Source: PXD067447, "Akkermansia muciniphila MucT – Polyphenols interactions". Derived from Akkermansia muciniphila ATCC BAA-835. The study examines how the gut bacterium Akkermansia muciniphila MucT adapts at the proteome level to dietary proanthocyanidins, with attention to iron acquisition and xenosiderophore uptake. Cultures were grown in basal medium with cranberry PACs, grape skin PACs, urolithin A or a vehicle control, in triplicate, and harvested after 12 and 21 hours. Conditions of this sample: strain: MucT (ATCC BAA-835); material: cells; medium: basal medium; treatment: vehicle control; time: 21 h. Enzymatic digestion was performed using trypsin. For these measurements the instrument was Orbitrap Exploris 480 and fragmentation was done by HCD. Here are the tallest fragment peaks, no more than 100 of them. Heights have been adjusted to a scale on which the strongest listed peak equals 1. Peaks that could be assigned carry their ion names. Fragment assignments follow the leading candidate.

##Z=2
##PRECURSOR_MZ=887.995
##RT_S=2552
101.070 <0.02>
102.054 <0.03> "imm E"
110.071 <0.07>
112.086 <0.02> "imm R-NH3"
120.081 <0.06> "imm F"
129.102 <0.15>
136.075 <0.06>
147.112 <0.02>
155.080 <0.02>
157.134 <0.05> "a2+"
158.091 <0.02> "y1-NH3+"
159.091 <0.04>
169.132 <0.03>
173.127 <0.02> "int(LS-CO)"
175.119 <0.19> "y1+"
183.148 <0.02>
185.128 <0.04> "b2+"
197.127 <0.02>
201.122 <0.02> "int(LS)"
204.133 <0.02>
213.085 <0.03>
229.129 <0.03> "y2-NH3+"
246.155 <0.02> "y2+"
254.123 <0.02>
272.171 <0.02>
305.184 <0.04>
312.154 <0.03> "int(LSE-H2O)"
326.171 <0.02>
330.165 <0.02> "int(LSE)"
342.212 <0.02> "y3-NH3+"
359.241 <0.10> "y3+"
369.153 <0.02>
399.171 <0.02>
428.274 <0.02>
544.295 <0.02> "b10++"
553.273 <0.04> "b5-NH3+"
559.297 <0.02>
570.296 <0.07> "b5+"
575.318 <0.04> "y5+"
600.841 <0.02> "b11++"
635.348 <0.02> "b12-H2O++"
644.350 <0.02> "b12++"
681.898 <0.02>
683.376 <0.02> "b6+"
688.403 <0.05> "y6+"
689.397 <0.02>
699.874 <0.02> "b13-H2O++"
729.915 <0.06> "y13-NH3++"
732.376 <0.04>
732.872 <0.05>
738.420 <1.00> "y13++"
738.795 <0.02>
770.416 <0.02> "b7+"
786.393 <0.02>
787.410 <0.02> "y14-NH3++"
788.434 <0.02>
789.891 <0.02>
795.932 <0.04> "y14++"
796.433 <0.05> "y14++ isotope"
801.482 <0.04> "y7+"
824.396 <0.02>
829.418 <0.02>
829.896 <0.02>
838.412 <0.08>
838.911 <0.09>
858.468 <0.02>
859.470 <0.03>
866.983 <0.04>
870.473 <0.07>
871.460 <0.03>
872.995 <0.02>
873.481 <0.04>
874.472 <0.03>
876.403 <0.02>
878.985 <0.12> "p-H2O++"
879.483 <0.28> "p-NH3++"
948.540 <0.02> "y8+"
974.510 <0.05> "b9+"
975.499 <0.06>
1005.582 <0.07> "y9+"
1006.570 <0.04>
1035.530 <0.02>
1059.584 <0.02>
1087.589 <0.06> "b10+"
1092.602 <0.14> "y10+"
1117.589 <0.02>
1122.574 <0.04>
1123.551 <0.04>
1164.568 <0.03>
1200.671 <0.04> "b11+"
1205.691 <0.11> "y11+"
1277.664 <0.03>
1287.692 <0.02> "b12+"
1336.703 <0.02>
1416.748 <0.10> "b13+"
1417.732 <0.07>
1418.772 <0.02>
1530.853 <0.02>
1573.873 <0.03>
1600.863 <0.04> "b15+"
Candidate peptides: {"ALDNRLSGFILSEIAR": "very high, 99%"}
Monoisotopic mass: 1773.9737 Da
From protein: Peptidase M42 family protein (Amuc_0537, B2UP05)
Position in protein: 178-193
Species: Akkermansia muciniphila
Precursor neutral mass: 1773.975 Da